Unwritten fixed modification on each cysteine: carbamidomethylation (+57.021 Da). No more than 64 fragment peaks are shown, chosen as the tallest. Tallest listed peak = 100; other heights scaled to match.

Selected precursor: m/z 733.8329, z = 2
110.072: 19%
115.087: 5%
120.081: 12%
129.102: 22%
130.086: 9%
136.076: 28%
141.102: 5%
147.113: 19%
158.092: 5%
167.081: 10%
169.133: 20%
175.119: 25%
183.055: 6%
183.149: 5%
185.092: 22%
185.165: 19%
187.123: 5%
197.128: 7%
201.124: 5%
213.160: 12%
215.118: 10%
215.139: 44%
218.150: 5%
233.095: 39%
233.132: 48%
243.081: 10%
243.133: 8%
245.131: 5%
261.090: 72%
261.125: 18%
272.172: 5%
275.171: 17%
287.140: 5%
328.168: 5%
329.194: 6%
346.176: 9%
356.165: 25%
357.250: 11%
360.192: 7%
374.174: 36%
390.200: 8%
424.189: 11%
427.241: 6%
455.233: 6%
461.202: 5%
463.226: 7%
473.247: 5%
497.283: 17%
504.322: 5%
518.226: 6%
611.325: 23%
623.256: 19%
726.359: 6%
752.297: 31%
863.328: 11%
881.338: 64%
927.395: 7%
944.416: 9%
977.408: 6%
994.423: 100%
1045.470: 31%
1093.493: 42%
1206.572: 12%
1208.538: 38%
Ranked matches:
- EMLVIEECSNSR 99%
Mods: only the fixed ones
Precursor error: -2.0 ppm
Explained intensity: 54%
Bond coverage: 8 of 11
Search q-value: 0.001
Cleavage: one end was not made by the enzyme
Residues whose order the peaks leave open: E1-M2, S9-S11
Ion assignments:
158.092,y1-NH3
175.119,y1
185.165,int. LV-CO
213.160,int. LV
215.139,int. IE-CO
233.095,a2
243.081,b2-H2O
243.133,int. IE
245.131,int. ML
261.090,b2
346.176,a3
356.165,b3-H2O
374.174,b3
455.233,b4-H2O
463.226,y4
473.247,b4
623.256,y5
752.297,y6
863.328,y7-H2O
881.338,y7
994.423,y8
1093.493,y9
1206.572,y10

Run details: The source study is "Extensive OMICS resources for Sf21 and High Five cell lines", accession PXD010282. The study's record names Spodoptera frugiperda and Trichoplusia ni. Sample conditions: strain: Sf21; material: cells; extract: tryptic peptides, high pH reversed-phase prefractionated; method: MaxQuant Andromeda peak list, HCD FTMS. The peptides come from proteins digested with trypsin. Fragment m/z values are singly charged equivalents where a charge could be assigned, and as recorded otherwise.